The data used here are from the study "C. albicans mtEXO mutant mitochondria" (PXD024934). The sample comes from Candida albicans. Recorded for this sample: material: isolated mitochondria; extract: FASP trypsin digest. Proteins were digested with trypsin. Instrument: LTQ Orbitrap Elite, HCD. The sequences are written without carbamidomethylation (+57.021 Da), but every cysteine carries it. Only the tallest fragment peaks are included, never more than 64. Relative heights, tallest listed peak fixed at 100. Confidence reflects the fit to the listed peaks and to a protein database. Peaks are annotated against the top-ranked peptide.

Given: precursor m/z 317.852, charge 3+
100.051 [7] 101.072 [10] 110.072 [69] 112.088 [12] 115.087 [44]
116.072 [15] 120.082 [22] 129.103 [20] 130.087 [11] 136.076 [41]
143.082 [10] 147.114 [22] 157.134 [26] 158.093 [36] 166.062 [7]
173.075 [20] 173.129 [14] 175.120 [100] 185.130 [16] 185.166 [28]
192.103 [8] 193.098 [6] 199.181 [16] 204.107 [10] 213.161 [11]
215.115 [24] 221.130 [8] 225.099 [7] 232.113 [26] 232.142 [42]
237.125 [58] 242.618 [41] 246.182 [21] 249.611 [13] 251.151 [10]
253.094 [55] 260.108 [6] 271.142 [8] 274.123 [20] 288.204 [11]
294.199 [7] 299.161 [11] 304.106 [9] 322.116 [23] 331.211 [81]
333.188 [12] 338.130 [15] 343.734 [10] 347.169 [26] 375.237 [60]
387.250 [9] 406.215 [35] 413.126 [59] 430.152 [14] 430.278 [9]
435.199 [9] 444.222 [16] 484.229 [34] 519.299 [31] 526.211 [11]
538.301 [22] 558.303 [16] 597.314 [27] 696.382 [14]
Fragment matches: 175.120 = y1 | 347.169 = y3 | 484.229 = y4 | 242.618 = y4²⁺ | 597.314 = y5 | 299.161 = y5²⁺ | 696.382 = y6 | 143.082 = b2 | 158.093 = y1-NH3 | 115.087 = a2 | 110.072 = immonium H | 112.088 = immonium R-NH3
Candidates:
1. AAIVLHGDR (0.98)
Modified residues: none | Share of listed intensity explained: 28% | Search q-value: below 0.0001 | Protein: Pho86p (PHO86, A0A1D8PI08) | Taxon: Candida albicans | Precursor neutral mass: 950.534 Da | Stretches of unproven order: G7-D8